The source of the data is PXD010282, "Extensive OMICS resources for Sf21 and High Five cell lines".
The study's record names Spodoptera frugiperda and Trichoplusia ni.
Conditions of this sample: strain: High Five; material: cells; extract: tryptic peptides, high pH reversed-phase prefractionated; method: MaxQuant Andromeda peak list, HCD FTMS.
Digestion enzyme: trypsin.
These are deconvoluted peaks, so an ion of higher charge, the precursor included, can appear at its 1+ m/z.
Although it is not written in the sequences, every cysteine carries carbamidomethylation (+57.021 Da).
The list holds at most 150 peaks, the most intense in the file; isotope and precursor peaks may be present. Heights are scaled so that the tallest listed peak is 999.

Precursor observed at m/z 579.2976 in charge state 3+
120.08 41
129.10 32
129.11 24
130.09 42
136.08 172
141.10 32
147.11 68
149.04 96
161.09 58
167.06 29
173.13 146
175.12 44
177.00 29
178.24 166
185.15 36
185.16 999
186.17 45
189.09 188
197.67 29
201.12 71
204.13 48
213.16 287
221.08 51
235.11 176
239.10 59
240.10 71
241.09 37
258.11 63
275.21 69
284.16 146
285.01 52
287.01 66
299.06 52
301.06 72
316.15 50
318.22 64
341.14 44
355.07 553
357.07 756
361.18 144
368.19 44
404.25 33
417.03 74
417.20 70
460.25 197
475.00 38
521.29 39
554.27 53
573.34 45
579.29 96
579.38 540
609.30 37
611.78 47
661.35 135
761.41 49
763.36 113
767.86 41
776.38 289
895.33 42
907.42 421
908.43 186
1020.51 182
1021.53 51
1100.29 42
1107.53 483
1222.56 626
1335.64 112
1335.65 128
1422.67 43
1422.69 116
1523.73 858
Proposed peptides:
- VITSLDSLMDEQEKK: confident, 99%
Mods: none
Theoretical neutral mass: 1734.8710 Da
Mass error: +0.0 ppm
Share of listed intensity explained: 53%
Bonds covered: 12 of 14
Protein: Alsin isoform X1 (LOC113501041, A0A7E5WAT5)
Position in protein: 815-829
Taxon: Trichoplusia ni
Measured neutral mass: 1734.871 Da
Order not shown by the fragments: V1-I2, E11-Q12
Identified fragments: 129.10 = y1-H2O, 130.09 = y1-NH3, 147.11 = y1, 161.09 = internal TS-CO, 173.13 = internal SL-CO, 185.16 = a2, 186.17 = a2 iso1, 189.09 = internal TS, 201.12 = internal SL, 213.16 = b2, 240.10 = internal EQ-H2O, 258.11 = internal EQ, 275.21 = y2, 316.15 = internal SLD, 404.25 = y3, 417.20 = internal TSLD, 554.27 = y9²⁺, 611.78 = y10²⁺, 661.35 = y5, 776.38 = y6, 907.42 = y7, 1020.51 = y8, 1107.53 = y9, 1222.56 = y10, 1335.65 = y11, 1422.67 = y12, 1523.73 = y13